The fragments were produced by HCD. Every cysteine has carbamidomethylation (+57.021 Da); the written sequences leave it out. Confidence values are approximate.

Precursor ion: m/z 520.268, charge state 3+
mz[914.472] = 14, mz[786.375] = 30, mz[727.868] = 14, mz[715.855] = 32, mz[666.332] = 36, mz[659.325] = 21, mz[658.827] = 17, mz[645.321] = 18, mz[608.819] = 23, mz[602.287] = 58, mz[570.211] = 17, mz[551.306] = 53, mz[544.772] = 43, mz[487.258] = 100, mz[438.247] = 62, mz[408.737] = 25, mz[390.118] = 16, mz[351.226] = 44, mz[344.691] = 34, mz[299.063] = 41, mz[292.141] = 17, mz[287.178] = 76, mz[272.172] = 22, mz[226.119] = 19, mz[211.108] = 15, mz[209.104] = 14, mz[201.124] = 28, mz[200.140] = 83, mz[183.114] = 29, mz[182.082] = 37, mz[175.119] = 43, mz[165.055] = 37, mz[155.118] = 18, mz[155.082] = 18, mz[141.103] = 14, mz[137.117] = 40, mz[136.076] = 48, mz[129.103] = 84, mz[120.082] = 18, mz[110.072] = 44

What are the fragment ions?
175.119	y1 +R
287.178	y4^2 +ERL
344.691	y5^2 +D
487.258	y8^2 +GID
544.772	y9^2 +D
602.287	y10^2 +D
658.827	y11^2 +L
715.855	y12^2 +N
786.375	y6-17
226.119	b2-17
659.325	y11^2 isotope

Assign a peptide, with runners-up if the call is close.
KNLDDGIDDERLR (firm, 99%)

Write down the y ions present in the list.
y1, y4, y5, y8, y9, y10, y11 and y12.

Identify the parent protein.
Polyadenylate-binding protein 1 (PABPC1, P11940), residues 299 to 311; it is shared, with other genes numbering 1.